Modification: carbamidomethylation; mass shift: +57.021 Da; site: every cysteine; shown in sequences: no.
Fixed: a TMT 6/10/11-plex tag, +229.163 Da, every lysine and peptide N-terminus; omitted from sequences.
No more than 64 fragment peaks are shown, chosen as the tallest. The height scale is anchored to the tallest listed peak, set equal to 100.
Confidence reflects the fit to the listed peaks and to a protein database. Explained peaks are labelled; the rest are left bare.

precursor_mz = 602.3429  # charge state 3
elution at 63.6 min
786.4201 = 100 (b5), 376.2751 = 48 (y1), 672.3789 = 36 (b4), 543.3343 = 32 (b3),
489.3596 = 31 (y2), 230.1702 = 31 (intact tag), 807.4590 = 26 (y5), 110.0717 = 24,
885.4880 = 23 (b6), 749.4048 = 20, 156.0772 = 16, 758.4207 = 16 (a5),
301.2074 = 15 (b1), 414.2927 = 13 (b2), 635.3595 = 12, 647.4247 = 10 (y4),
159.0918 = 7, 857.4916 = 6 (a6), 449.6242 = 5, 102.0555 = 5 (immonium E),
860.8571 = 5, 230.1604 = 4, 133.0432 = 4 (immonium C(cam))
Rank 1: AIEENVICSALK
Match confidence: confident
Alternatives: none
Mods: only the fixed ones
Calculated mass: 1804.0170 Da
Mass error: -5.6 ppm
Share of listed intensity explained: 81%
Bonds covered: 10 of 11
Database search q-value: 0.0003
Precursor neutral mass: 1804.007 Da
Termini: one end was not made by the enzyme

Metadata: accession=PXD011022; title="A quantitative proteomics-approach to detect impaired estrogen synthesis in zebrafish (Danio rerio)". Source organism: Danio rerio. Conditions of this sample: material: liver; time: 21 days exposure. Enzyme used for proteolysis: trypsin. The measurements were made on Q Exactive.